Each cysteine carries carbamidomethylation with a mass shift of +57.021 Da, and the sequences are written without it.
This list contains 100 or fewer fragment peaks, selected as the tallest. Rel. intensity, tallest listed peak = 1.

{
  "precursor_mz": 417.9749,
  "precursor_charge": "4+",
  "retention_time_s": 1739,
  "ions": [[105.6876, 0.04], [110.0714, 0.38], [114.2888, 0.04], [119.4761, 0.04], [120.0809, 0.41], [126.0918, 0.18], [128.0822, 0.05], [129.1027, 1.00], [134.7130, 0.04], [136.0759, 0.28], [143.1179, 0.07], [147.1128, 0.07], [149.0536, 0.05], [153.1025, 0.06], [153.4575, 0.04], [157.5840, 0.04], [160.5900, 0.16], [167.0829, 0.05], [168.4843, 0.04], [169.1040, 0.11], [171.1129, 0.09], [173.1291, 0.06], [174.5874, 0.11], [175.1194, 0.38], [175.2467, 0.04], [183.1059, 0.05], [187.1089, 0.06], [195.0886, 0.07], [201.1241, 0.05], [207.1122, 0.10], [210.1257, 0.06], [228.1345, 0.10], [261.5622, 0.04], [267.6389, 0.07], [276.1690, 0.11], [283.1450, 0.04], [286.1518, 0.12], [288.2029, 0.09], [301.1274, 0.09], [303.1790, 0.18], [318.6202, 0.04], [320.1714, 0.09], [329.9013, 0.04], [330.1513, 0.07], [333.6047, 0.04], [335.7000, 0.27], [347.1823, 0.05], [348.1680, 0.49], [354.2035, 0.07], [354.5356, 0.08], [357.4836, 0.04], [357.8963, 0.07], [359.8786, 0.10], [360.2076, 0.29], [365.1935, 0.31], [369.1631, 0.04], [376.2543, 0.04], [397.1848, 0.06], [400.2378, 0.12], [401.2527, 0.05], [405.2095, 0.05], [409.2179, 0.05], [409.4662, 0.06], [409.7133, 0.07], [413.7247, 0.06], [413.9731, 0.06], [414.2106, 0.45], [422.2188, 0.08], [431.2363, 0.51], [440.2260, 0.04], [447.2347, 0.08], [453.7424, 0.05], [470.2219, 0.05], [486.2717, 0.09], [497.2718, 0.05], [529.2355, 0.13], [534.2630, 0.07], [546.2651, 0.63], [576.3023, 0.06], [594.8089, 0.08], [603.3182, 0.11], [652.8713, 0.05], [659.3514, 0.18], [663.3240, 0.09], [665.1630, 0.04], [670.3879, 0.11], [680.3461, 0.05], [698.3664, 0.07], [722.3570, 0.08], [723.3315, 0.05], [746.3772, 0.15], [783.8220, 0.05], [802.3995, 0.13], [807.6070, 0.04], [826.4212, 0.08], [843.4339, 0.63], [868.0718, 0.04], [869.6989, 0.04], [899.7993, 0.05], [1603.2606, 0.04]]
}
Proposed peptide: [Acetyl]-KGHVSFKPSLDQQR (99%)
Formula: C73H117N23O22
Precursor error: -2.3 ppm
Matched intensity: 54%
Bond coverage: 12 of 13
Taxon: Homo sapiens
Precursor neutral mass: 1667.870 Da
Fragment ions: {"110.07": "imm. H", "120.08": "imm. F", "143.12": "a1", "171.11": "b1", "173.13": "internal SL-CO", "174.59": "b3-NH3^2", "175.12": "y1", "187.11": "internal VS", "195.09": "internal GH", "201.12": "internal SL", "210.13": "b2-H2O", "228.13": "b2", "267.64": "b5-NH3^2", "276.17": "internal FK", "286.15": "y2-NH3", "303.18": "y2", "347.18": "b3-H2O", "348.17": "b3-NH3", "365.19": "b3", "414.21": "y3-NH3", "422.22": "y7^2", "431.24": "y3", "447.23": "b4-NH3", "453.74": "b8-NH3^2", "486.27": "y8^2", "529.24": "y4-NH3", "534.26": "b5-NH3", "546.27": "y4", "594.81": "y10-NH3^2", "603.32": "y10^2", "659.35": "y5", "680.35": "b6-H2O", "698.37": "b6", "746.38": "y6", "843.43": "y7"}

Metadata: Sample species: Homo sapiens. Digestion was done with trypsin. Ions fragmented via HCD.